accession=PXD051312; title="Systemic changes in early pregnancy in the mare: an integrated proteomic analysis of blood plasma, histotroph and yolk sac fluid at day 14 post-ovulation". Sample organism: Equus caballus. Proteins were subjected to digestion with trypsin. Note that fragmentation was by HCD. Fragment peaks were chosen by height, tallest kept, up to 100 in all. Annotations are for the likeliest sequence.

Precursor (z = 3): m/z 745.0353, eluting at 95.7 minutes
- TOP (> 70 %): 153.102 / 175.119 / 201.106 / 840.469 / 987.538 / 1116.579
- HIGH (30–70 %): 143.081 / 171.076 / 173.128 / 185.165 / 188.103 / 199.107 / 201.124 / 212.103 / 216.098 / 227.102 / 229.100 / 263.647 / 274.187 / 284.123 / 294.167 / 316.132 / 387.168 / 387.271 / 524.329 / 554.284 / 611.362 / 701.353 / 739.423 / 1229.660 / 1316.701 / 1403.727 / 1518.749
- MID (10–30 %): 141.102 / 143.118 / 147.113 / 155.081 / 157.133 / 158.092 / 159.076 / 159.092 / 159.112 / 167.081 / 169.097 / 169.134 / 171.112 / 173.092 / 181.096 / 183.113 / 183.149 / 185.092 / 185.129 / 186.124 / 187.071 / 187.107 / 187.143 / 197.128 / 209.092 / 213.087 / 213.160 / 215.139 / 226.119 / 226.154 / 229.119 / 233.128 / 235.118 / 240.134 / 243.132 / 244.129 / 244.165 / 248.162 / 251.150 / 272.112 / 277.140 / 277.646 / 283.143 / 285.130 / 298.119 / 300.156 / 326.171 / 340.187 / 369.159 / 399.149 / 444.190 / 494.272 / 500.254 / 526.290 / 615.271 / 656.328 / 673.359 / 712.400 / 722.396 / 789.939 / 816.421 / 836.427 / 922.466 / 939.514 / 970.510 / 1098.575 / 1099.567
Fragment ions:
y1-17	158.092
y1	175.119
a2	188.103
b2	216.098
y2	274.187
internal PMS-18	298.119
internal AID	300.156
internal PMS	316.132
internal PMSA	387.168
y3	387.271
b4	444.190
y8^2	494.272
internal PMSAI	500.254
y4	524.329
y5	611.362
y6-17	722.396
y6	739.423
y14^2	816.421
y7	840.469
y8-17	970.510
y8	987.538
y9-18	1098.575
y9	1116.579
y10	1229.660
y11	1316.701
y12	1403.727
y13	1518.749
Assignment: NTPMSAIDSSLEFTQSHLVR
ID confidence: 99%
Lower-ranked matches: nothing close
Mods: none
Theoretical neutral mass: 2232.0845 Da
Explained intensity: 39%
Bond coverage: 16 of 19
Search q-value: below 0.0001
From protein: Carboxypeptidase (SCPEP1, A0A3Q2H6B6)
Residues: 279-298
Protein's organism: Equus caballus
Precursor neutral mass: 2232.084 Da